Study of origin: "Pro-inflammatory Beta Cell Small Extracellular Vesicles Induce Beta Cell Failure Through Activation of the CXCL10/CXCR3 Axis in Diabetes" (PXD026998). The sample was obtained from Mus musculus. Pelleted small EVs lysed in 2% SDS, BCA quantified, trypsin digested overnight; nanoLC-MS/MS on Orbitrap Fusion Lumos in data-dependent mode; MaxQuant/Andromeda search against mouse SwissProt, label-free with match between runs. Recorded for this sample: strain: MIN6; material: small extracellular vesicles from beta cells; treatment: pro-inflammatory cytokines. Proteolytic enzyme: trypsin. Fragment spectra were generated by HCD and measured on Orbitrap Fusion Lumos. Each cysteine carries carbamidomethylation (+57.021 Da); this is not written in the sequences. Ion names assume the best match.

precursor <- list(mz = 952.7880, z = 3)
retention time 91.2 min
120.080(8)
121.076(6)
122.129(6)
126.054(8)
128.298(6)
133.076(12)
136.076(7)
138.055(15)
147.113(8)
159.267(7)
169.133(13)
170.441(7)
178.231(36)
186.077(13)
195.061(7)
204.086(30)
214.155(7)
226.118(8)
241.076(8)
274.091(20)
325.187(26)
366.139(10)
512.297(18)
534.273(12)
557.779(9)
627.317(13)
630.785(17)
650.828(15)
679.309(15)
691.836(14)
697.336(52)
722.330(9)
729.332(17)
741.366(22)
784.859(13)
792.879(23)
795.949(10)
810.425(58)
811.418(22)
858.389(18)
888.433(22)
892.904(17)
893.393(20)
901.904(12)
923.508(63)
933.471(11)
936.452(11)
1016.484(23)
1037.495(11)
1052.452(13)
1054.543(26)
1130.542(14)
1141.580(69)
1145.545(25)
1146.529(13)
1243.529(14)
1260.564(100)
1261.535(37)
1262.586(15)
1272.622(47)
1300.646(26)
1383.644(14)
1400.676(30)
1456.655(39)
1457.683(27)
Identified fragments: Imm-F at 120.080 | Imm-Y at 136.076 | y1+ at 147.113 | internal PVQ at 325.187 | b4+ at 512.297 | y4+ at 534.273 | b5+ at 627.317 | b10++ at 630.785 | b11++ at 679.309 | y11-H2O++ at 691.836 | y5+ at 697.336 | b6+ at 741.366 | b13++ at 792.879 | y6+ at 810.425 | b14++ at 858.389 | b7+ at 888.433 | b15-H2O++ at 892.904 | b15-NH3++ at 893.393 | b15++ at 901.904 | y7+ at 923.508 | b8+ at 1016.484 | y8+ at 1054.543 | y9+ at 1141.580 | b9+ at 1145.545 | b10-NH3+ at 1243.529 | b10+ at 1260.564 | y10+ at 1272.622 | y11-NH3+ at 1383.644 | y11+ at 1400.676
Possible identities:
1. RNLQDNFQEDPVQMSMIIYNCLK (prob. 99%)
Mods: only the fixed ones
Precursor error: +0.6 ppm
Explained intensity: 60%
Cleavages seen: 17 of 22
Protein match: Signal transducer and activator of transcription 1 (Stat1, P42225)
Location: 88-110
Organism: Mus musculus
Precursor neutral mass: 2855.342 Da